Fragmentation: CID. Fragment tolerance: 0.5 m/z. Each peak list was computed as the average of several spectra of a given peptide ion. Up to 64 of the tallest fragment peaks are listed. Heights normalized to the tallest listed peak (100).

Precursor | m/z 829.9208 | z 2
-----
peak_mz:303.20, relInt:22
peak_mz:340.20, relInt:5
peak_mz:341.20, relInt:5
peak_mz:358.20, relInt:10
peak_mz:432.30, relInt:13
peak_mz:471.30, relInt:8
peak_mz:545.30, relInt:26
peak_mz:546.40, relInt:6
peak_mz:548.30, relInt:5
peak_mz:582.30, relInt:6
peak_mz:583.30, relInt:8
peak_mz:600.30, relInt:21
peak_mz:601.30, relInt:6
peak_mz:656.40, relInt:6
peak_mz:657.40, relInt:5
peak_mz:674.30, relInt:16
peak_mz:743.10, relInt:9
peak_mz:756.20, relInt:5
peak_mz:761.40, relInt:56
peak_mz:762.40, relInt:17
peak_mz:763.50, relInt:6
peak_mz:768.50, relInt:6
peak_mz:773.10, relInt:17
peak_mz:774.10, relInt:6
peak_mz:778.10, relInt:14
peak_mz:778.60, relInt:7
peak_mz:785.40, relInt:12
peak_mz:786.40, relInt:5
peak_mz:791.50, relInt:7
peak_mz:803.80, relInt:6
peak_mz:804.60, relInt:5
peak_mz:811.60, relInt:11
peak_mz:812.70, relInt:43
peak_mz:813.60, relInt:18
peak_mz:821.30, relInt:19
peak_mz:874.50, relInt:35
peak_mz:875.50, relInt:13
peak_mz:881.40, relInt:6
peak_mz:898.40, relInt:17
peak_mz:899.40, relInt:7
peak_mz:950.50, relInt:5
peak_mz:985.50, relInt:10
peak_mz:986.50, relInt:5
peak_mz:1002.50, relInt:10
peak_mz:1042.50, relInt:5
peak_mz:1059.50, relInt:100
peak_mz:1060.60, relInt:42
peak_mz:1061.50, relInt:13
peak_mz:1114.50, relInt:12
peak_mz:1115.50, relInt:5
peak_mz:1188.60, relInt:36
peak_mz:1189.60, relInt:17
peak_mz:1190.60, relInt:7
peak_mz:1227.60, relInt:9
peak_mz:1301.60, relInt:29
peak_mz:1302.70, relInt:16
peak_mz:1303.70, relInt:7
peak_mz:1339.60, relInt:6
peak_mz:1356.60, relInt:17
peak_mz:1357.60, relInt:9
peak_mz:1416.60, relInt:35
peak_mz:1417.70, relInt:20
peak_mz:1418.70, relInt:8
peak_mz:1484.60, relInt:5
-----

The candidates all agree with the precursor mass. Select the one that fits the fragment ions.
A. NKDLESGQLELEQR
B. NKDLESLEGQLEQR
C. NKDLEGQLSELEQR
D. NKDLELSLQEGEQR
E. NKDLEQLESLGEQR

Option C: NKDLEGQLSELEQR.

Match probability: 0.99
What each peak is: y2 = 303.20, b3-18 = 340.20, b3 = 358.20, y3 = 432.30, b4 = 471.30, y4 = 545.30, y4 M+1 = 546.40, b5-18 = 582.30, b5-17 = 583.30, b5 = 600.30, b5 M+1 = 601.30, y5-18 = 656.40, y5 = 674.30, b13^2 = 743.10, y6 = 761.40, y6 M+1 = 762.40, y13^2 = 773.10, b7 = 785.40, b7 M+1 = 786.40, y7 = 874.50, y7 M+1 = 875.50, b8-17 = 881.40, b8 = 898.40, b8 M+1 = 899.40, b9 = 985.50, b9 M+1 = 986.50, y8 = 1002.50, y9-17 = 1042.50, y9 = 1059.50, y9 M+1 = 1060.60, b10 = 1114.50, b10 M+1 = 1115.50, y10 = 1188.60, y10 M+1 = 1189.60, b11 = 1227.60, y11 = 1301.60, y11 M+1 = 1302.70, b12-17 = 1339.60, b12 = 1356.60, b12 M+1 = 1357.60, y12 = 1416.60, y12 M+1 = 1417.70, b13 = 1484.60